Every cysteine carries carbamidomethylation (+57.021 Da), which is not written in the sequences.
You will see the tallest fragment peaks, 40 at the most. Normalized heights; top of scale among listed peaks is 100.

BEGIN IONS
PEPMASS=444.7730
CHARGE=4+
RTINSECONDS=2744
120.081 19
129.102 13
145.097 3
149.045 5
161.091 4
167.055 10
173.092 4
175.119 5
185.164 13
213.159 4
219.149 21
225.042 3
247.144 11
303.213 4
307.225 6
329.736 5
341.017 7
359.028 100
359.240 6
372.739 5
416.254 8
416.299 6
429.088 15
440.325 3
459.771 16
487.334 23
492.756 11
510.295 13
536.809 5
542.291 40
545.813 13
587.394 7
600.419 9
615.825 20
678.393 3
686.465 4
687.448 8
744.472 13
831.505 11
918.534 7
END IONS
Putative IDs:
1. VIKVFVATSSGSIAIRK | secure
Modified residues: none; Formula: C81H142N22O22; Error: -2.3 ppm; Intensity explained: 42%; Backbone bonds with an ion: 13 of 16; Taxon: Homo sapiens; Neutral mass: 1775.063 Da
Interpreted peaks: imm F at 120.081, y1-H2O at 129.102, a2 at 185.164, b2 at 213.159, y2 at 303.213, y7(2+) at 372.739, y8(2+) at 416.254, y3 at 416.299, b4 at 440.325, y9(2+) at 459.771, y4 at 487.334, y10(2+) at 510.295, b11-NH3(2+) at 536.809, y11(2+) at 545.813, b5 at 587.394, y5 at 600.419, b6 at 686.465, y6 at 687.448, y7 at 744.472, y8 at 831.505, y9 at 918.534

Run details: The sample originates from Homo sapiens. For these spectra the fragmentation method was HCD.